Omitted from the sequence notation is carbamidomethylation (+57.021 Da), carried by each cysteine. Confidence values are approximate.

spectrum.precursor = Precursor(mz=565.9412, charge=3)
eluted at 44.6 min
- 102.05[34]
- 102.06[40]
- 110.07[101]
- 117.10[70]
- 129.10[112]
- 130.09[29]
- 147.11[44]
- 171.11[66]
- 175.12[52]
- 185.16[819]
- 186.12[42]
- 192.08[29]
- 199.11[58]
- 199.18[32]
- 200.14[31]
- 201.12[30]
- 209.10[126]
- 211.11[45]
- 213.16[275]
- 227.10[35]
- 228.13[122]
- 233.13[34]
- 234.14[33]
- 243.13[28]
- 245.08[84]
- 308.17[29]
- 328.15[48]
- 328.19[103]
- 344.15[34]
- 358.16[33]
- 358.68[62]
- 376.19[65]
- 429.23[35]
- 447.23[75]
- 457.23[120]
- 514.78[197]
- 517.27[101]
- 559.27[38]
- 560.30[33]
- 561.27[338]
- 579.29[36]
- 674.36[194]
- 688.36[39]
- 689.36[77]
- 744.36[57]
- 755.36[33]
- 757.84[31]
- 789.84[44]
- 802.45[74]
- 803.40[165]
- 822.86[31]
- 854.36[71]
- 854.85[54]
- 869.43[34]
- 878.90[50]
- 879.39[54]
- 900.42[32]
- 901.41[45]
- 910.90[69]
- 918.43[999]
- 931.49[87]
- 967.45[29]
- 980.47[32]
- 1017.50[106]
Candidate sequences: {"AHVGDVHFIQDNESK": "90%"}
Chemical formula: C73H110N22O25; Error: +0.3 ppm; Protein: dTDP-4-dehydrorhamnose 3,5-epimerase (rfbC, A0AAQ0LPM2); Position in protein: 37-51; Neutral mass: 1694.802 Da; Order not fixed by the main ion series: A1-H2, G4-V6, F8-E13
Assigned peaks:
561.27 → b(6)-H2O
209.10 → b(2)
129.10 → y(1)-H2O
110.07 → imm. H
358.68 → b(7)^2
744.36 → y(13)^2
147.11 → y(1)
102.06 → imm. E
559.27 → y(9)^2
579.29 → b(6)
234.14 → y(2)
980.47 → y(8)
130.09 → y(1)-NH3
308.17 → b(3)
Apparently also in the isolation window: LVDEINASNR (2+), giving y(1) 175.12, b(2) 213.16, y(3) 376.19, y(4) 447.23, b(4) 457.23, y(6) 674.36, y(7) 803.40, y(8) 918.43, y(9) 1017.50

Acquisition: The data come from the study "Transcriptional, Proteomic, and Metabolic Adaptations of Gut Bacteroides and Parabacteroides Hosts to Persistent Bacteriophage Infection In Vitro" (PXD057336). Digestion of the proteins employed trypsin. Instrument: Orbitrap Exploris 480; fragmentation: HCD.